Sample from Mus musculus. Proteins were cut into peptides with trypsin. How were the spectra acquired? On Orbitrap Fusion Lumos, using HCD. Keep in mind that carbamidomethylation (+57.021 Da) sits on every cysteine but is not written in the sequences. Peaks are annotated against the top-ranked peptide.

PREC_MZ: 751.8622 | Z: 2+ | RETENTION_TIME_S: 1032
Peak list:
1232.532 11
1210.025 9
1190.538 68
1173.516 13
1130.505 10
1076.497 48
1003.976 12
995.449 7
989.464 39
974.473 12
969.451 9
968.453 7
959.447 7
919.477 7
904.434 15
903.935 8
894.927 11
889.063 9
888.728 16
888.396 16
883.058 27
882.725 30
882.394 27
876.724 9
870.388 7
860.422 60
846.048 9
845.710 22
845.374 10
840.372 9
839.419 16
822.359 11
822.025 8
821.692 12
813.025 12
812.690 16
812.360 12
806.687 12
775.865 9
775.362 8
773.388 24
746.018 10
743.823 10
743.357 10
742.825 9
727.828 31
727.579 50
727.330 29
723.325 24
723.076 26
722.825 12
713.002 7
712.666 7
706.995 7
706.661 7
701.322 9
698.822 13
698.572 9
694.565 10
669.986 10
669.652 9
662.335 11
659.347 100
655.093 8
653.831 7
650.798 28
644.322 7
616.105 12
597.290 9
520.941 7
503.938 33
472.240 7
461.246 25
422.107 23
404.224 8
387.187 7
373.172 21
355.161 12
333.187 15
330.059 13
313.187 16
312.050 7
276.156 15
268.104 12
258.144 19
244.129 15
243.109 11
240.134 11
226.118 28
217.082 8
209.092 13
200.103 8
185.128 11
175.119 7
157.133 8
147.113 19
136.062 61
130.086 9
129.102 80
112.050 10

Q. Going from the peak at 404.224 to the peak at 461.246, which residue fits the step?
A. Measured gap 57.022 versus residue mass 57.021: a match to glycine (G).

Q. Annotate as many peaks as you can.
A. y(1) = 175.119, y(3) = 333.187, y(4) = 404.224, y(5) = 461.246, y(7) = 659.347, y(8) = 773.388, y(9) = 860.422, y(10) = 989.464, y(11) = 1076.497, y(12) = 1190.538, b(2) = 185.128, b(3) = 313.187, y(12)-NH3 = 1173.516, y(13)-H2O++ = 650.798, a(2) = 157.133, internal-GAA = 200.103

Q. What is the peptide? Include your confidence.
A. LAQNSESNPTGAASR
Est. probability: 99%